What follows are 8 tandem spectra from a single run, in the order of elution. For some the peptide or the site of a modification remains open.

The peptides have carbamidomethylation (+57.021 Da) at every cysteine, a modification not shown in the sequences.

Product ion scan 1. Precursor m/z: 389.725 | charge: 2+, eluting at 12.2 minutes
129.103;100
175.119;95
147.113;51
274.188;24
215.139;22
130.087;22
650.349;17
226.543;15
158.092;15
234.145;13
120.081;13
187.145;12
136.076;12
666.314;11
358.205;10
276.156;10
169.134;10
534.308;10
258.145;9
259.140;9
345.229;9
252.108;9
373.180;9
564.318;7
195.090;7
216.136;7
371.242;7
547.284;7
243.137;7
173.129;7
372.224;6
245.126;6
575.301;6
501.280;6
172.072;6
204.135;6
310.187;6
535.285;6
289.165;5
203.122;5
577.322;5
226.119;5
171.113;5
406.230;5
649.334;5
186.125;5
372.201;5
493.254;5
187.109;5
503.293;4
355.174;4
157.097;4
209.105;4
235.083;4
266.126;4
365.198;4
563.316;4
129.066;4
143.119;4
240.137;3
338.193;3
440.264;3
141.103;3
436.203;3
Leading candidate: KSTISSR
Chance of being right: 25%
Competing matches: KPFTASK - 10%
The fragments do not clearly separate these candidates.
Interpreted peaks under the best match:
| m/z | ion |
|---|---|
| 158.092 | y1-17 |
| 175.119 | y1 |
| 216.136 | b2 |
| 245.126 | y2-17 |
| 563.316 | y5 |
| 650.349 | y6 |

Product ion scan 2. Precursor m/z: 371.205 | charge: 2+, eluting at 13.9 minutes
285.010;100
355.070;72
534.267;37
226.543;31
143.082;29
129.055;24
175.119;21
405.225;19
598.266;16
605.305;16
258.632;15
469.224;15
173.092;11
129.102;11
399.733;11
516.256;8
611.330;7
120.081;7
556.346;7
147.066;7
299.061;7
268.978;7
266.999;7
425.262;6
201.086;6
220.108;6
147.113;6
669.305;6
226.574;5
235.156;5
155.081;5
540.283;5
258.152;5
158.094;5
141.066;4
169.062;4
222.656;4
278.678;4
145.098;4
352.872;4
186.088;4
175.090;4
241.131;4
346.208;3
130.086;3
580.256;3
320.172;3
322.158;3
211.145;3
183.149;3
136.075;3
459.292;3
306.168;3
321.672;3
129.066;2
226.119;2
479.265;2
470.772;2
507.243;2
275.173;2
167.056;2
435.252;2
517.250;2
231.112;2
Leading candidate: unknown

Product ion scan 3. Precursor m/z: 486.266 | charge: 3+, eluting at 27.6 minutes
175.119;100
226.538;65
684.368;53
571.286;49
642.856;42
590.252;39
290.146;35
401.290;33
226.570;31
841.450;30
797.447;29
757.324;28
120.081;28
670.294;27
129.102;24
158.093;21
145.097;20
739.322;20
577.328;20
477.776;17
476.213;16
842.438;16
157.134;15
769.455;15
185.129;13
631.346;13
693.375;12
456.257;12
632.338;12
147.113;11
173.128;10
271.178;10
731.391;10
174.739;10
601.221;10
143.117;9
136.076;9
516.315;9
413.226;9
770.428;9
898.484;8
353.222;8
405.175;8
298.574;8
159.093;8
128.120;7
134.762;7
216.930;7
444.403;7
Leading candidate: ATMVRPGFAITHR
Chance of being right: 90%
Competing matches: none close
Modifications: none | Explained intensity: 33% | Backbone bonds with an ion: 6 of 12 | Order not fixed by the main ion series: V4-R5, P6-I10, T11-H12
Interpreted peaks:
| m/z | ion |
|---|---|
| 120.081 | immonium F |
| 145.097 | a2 |
| 158.093 | y1-17 |
| 175.119 | y1 |
| 413.226 | y3 |
| 577.328 | y10^2 |
| 642.856 | y11^2 |
| 684.368 | y12-18^2 |
| 693.375 | y12^2 |
| 842.438 | b8-18 |
| 898.484 | y8 |
Apparently also in the isolation window: WRDPDSLNADDR/3 at m/z 487.22, with y2 290.146, y3 405.175, y4 476.213, y5 590.252, b5 670.294, b6 757.324

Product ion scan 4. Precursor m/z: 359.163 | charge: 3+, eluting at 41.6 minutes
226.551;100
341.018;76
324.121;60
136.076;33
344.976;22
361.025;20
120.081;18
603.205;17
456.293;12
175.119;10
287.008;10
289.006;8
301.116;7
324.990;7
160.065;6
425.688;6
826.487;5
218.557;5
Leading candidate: unknown

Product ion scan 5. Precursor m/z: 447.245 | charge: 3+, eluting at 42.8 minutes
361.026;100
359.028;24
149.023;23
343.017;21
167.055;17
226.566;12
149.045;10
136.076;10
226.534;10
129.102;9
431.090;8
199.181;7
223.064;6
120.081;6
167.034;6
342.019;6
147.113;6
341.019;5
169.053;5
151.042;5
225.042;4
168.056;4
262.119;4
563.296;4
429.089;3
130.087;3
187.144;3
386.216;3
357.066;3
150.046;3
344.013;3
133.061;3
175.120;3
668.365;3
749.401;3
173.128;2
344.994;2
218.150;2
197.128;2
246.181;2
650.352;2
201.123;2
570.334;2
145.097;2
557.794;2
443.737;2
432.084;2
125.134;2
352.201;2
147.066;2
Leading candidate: no reliable match

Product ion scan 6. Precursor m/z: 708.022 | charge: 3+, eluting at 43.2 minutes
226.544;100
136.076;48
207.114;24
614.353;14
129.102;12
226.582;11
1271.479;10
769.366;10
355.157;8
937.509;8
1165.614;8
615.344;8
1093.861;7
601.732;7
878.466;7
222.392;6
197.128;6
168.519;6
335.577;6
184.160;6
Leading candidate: unknown

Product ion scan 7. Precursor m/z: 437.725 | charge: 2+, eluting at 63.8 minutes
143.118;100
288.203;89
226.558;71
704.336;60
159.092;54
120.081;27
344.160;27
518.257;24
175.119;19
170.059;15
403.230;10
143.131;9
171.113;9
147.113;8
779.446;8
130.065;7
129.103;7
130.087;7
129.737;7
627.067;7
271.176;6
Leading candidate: GLWDDIR
Chance of being right: 90%
Competing matches: none close
Modifications: none | Explained intensity: 70% | Backbone bonds with an ion: 5 of 6 | Order not fixed by the main ion series: G1-L2
Interpreted peaks:
| m/z | ion |
|---|---|
| 143.118 | a2 |
| 159.092 | immonium W |
| 171.113 | b2 |
| 175.119 | y1 |
| 271.176 | y2-17 |
| 288.203 | y2 |
| 344.160 | y5-17^2 |
| 403.230 | y3 |
| 518.257 | y4 |
| 704.336 | y5 |

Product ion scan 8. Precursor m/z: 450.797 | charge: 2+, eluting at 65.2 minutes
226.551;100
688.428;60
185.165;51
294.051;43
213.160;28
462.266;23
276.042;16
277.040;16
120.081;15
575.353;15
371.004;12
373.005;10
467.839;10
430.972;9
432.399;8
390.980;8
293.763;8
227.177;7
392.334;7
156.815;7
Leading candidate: no reliable match

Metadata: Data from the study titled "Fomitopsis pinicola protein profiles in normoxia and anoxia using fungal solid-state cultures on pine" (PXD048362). Biological source: Fomitopsis pinicola. Proteins run briefly into SDS-PAGE, excised as a single band, trypsin digested; peptides analysed by LC-MS/MS on an Orbitrap (Q-Exactive HF / Exploris 480). Peptides were generated by digestion with trypsin. Spectra from Orbitrap Exploris 480.